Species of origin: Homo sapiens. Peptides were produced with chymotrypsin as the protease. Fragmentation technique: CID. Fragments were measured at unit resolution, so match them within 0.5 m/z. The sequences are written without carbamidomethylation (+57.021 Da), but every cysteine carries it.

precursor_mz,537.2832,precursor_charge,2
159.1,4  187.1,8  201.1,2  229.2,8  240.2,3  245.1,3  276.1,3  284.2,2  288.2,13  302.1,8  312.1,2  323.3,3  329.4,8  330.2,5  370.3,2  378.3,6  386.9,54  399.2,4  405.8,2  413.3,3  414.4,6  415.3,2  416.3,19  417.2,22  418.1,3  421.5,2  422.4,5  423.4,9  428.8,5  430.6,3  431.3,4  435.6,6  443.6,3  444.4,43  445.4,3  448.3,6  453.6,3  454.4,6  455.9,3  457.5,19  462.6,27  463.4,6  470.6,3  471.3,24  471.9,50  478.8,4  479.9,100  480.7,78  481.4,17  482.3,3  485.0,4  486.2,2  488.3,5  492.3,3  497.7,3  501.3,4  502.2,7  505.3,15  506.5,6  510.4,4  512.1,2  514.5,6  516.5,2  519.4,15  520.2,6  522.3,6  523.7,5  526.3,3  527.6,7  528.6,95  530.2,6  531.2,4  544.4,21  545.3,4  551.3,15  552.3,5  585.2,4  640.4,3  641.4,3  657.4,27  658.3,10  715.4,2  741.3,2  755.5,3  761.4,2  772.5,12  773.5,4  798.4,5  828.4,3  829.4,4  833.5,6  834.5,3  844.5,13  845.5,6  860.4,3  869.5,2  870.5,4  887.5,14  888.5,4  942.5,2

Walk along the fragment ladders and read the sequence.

Precursor at m/z 537.2832 and 2+, hence neutral mass 1072.552 Da.

y series | from C-terminus | start H2O + H+ (19.018):
y2 288.2: +269.2 = a gap (could be L/I + R, in either order)
y3 416.3: +128.1 = K/Q
y4 544.4: +128.1 = K/Q
y5 657.4: +113.0 = L/I
y6 772.5: +115.1 = D
y7 887.5: +115.0 = D
Intact peptide (MH+) less the final y ion: 186.1 = a gap (could be W, or A + D, or E + G, or S + V, in either order)

The b ladder begins at 1.007 (a proton) and is read from the N-terminus:
b? 187.1: +186.1 = a gap (could be W, or A + D, or E + G, or S + V, in either order)
b? 302.1: +115.0 = D
b? 417.2: +115.1 = D
b? 530.2: +113.0 = L/I
b? 658.3: +128.1 = K/Q
b? 942.5: +284.2 = a gap (could be F + H, or H + M(+15.99), or K/Q + R, in either order)
Final b -> MH+ less water: 113.0 = L/I

The complement of y 288.2 lies 156.1 from b 942.5: R

Result: <gap 186.1>DDL(K/Q)(K/Q)RL, incomplete where a mass is shown. I and L are not distinguished.

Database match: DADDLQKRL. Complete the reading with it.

186.1 Da is DA, whose residues add up to 186.064.
Calculated mass 1072.551 Da; observed 1072.552 Da.

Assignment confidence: very high
Fragment assignments: a2 = 159.1 | b2 = 187.1 | b3-H2O = 284.2 | y2 = 288.2 | b3 = 302.1 | y6 2+ = 386.9 | y3 = 416.3 | b4 = 417.2 | b4 isotope = 418.1 | y7 2+ = 444.4 | b8 2+ = 471.9 | y8 2+ = 479.9 | parent-H2O 2+ = 528.6 | b5 = 530.2 | y4 = 544.4 | y4 isotope = 545.3 | y5 = 657.4 | b6 = 658.3 | y6-NH3 = 755.5 | y6 = 772.5 | y6 isotope = 773.5 | y7-H2O = 869.5 | y7-NH3 = 870.5 | y7 = 887.5 | y7 isotope = 888.5 | b8 = 942.5